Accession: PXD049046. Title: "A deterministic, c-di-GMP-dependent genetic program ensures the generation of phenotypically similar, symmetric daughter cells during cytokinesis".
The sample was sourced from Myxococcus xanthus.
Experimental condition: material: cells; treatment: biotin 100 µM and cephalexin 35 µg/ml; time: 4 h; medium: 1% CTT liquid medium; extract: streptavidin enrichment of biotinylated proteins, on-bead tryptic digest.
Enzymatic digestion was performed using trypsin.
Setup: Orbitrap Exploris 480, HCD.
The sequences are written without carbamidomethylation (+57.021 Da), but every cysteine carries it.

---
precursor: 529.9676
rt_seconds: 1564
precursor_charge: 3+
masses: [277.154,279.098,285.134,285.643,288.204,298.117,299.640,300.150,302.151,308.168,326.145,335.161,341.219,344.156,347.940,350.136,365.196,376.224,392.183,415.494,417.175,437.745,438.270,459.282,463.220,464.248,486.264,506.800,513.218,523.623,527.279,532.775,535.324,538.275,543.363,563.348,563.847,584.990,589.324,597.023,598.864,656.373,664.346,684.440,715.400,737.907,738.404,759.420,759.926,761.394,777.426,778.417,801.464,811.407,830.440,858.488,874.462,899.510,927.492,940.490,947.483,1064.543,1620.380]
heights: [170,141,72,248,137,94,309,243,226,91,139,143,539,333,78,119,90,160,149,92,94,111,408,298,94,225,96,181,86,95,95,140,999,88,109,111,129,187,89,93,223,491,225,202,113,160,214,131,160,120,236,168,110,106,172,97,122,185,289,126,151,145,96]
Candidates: {"LYDAIINHIPPPPK": "firm, 99%"}
PTMs: none
Intensity explained: 39%
Bonds covered: 10 of 13
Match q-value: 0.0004
Termini: one end was not made by the enzyme
Residues the ladder does not order: N7-H8, P12-K14
Fragment assignments: 277.154 b2 | 341.219 y3 | 350.136 YDA internal | 365.196 INH internal | 392.183 b3 | 438.270 y4 | 463.220 b4 | 506.800 y9(2+) | 535.324 y5 | 563.348 y10(2+) | 563.847 y10(2+)+i | 598.864 y11(2+) | 656.373 y12(2+) | 737.907 y13(2+) | 738.404 y13(2+)+i | 899.510 y8 | 940.490 b8